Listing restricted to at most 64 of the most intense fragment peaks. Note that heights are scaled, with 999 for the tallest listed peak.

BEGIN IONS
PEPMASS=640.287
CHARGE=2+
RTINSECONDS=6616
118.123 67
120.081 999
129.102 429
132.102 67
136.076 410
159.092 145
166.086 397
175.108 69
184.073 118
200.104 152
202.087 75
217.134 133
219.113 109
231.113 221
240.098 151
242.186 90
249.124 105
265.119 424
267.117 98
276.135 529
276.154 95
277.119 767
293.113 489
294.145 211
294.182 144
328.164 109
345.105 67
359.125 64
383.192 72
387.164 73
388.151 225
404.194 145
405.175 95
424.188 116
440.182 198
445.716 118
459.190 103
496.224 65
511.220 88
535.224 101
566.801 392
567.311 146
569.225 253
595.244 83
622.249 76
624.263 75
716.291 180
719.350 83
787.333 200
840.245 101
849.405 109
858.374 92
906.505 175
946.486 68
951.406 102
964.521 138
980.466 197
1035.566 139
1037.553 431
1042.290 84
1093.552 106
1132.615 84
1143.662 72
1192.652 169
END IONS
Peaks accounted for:
y(1) +F 166.086
y(2) +Q 294.145
b(2) +YE 293.113
b(3) +F 440.182
b(4) +E 569.225
b(5) +F 716.291
b(6) +A 787.333
b(7) +A 858.374
y(2)-H2O 276.135
y(2)-NH3 277.119
y(3)-H2O 404.194
y(3)-NH3 405.175
a(2) 265.119
internal-AQ 200.104
internal-FA 219.113
internal-AQQ 328.164
internal-FEF 424.188
Imm-F 120.081
Imm-Y 136.076
Proposed peptide: YEFEFAAQQF
Match confidence: 0.99
Chemical formula: C62H78N12O18
Calculated mass: 1278.5557 Da
Explained intensity: 50%
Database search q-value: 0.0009
Species: Homo sapiens
Measured neutral mass: 1278.559 Da
Residues the ladder does not order: Y1-E2

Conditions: Sample origin: Homo sapiens. Take into account that no protease digestion was applied to these peptides. The mass spectrometer was Orbitrap Ascend.